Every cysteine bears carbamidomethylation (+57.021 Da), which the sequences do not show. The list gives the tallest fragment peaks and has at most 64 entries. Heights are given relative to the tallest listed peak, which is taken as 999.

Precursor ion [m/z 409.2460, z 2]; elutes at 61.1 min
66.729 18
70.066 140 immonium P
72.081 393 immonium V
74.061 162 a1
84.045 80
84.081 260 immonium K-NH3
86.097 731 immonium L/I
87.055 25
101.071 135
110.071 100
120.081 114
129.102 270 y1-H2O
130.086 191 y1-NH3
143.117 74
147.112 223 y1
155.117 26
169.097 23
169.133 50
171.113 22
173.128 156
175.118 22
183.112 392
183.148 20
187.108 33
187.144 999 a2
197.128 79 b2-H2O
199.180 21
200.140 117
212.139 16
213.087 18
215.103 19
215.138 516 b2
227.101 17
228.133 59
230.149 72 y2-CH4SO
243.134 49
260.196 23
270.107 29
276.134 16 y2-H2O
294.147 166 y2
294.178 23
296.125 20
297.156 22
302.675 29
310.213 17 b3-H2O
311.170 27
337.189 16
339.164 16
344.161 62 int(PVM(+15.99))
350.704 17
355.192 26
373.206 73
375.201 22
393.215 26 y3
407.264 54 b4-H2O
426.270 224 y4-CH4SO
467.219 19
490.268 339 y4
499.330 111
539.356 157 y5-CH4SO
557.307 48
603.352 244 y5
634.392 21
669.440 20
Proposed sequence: TLLPVM(+15.99)K
Match confidence: very strong
Molecular formula: C37H68N8O10S; Monoisotopic mass: 816.4779 Da; Error: -0.6 ppm; Share of listed intensity explained: 71%; Backbone bonds with an ion: 5 of 6; Observed mass: 816.477 Da

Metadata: Enzymatic digestion was performed using trypsin. Acquisition instrument: Q Exactive Plus.